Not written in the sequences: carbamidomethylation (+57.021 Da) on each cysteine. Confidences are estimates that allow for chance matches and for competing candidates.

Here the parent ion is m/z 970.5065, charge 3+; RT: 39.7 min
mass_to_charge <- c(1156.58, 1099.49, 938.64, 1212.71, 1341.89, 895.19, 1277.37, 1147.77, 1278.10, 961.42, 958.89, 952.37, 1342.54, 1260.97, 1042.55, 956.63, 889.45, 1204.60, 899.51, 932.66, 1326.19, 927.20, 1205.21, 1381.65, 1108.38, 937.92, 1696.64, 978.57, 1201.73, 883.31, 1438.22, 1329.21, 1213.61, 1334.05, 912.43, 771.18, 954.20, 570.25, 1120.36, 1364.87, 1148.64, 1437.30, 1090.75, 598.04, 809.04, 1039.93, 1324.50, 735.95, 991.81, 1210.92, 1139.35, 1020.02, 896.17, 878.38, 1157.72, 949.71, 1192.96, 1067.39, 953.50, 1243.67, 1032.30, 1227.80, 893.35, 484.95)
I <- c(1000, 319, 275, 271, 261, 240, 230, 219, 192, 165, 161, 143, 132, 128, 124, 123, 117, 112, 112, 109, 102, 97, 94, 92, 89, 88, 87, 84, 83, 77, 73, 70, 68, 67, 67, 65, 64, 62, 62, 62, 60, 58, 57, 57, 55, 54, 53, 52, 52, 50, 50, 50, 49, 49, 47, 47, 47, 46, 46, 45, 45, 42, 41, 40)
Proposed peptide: ILEEINNQGTTILMATHNSQIVNDIK (confidence 0.90)
Modifications: none
Chemical formula: C124H209N35O43S
Precursor mass error: +0.4 ppm
Cleavages seen: 7 of 25
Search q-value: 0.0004
Residues the ladder does not order: E4-I5, G9-L13, M14-K26
Marked peaks:
- y_13^2, 735.95
- y_24^3, 895.19
- y_16^2 or y_8-NH3, 899.51
- y_18^2, 978.57
- y_19^2, 1042.55
- y_20-H2O^2, 1090.75
- y_20^2, 1099.49
- y_21-H2O^2, 1147.77
- y_21^2, 1156.58
- y_22-NH3^2 or y_22-H2O^2, 1204.60
- y_23^2, 1278.10
- y_24^2, 1342.54

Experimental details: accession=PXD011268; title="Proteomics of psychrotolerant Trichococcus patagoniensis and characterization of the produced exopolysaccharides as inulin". organism=Trichococcus patagoniensis. Sample details: strain: DSM 18806T; material: cells; treatment: growth at 30 °C; extract: French press lysate, in-gel tryptic digest; fraction: gel slice c. The peptides result from digestion with trypsin. Acquired on LTQ Orbitrap with CID. Fragment tolerance: 0.5 m/z.